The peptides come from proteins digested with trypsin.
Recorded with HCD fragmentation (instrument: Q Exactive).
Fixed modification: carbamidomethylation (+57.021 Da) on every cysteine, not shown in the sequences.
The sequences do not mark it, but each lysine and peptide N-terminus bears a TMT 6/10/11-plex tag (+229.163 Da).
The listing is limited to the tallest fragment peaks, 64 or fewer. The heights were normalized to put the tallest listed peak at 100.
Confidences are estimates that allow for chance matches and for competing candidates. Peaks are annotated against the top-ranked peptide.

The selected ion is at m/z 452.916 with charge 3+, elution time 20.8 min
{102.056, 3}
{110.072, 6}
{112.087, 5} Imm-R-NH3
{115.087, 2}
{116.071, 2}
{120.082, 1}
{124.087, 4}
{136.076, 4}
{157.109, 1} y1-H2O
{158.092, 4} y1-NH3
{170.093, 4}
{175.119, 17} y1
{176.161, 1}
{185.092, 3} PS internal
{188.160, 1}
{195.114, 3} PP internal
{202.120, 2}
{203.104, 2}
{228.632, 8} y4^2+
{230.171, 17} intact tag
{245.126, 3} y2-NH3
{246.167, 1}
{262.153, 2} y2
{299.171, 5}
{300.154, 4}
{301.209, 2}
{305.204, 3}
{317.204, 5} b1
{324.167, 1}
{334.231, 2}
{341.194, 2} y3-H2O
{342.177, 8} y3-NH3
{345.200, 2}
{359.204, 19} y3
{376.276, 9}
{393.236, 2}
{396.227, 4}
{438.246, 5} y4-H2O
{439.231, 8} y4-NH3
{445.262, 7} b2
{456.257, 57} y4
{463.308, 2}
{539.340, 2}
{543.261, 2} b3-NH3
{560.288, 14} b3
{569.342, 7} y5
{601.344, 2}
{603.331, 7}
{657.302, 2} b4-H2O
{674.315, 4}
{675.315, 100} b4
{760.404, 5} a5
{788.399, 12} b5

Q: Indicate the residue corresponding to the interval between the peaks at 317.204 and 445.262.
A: The observed gap, 128.058, agrees with the residue mass of glutamine (Q), 128.059.

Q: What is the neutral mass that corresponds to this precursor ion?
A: 1355.726 Da, found by subtracting 1.00728 from the m/z and multiplying the difference by 3.

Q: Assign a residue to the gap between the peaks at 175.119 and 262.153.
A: Between the peaks lies a gap of 87.034, matching serine (S), for which the residue mass is 87.032.

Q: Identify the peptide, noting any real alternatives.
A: {"SQDDIIPPSR": "high"}

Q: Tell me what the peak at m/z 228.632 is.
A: The peak at m/z 228.632 is y4^2+: the last 4 residues (PPSR), charge 2+.